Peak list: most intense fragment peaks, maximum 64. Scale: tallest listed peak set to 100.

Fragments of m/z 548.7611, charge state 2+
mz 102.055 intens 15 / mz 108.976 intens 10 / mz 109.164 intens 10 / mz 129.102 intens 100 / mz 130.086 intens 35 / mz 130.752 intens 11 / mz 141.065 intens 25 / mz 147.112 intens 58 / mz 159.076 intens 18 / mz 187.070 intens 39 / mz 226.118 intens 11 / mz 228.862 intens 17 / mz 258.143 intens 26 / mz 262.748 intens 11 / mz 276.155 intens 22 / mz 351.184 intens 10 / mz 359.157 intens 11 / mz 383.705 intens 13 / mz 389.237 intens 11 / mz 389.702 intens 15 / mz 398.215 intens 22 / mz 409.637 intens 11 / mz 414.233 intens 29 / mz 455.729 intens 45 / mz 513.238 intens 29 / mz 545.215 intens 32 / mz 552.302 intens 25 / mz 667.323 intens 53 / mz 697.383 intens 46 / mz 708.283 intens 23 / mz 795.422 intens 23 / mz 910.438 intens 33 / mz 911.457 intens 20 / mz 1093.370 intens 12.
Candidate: ADDKDYLEK [99%]
Modifications: none | Error: -0.7 ppm | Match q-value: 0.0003 | Protein match: ATP-dependent Clp protease ATP-binding subunit ClpX (clpX, A0ABX6JCW8) | Organism: Blautia producta | Order taken from the database: none
Interpreted peaks: 102.055 immonium E, 129.102 y1-H2O, 130.086 y1-NH3, 147.112 y1, 159.076 a2, 187.070 b2, 258.143 y2-H2O, 276.155 y2, 359.157 internal DDK, 389.237 y3, 389.702 y6-NH3^2, 398.215 y6^2, 455.729 y7^2, 513.238 y8^2, 545.215 b5, 552.302 y4, 667.323 y5, 708.283 b6, 795.422 y6, 910.438 y7

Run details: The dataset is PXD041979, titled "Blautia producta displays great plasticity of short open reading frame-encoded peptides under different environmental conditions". The origin of the sample is Blautia producta ATCC 27340 = DSM 2950. The sample: strain: DSM 2950; genome: CP039126; material: cells; time: exponential phase; medium: YCFA; extract: low-molecular-weight fraction, basic depletion (ACN/TEAB). Digestion was done with trypsin. These are HCD spectra.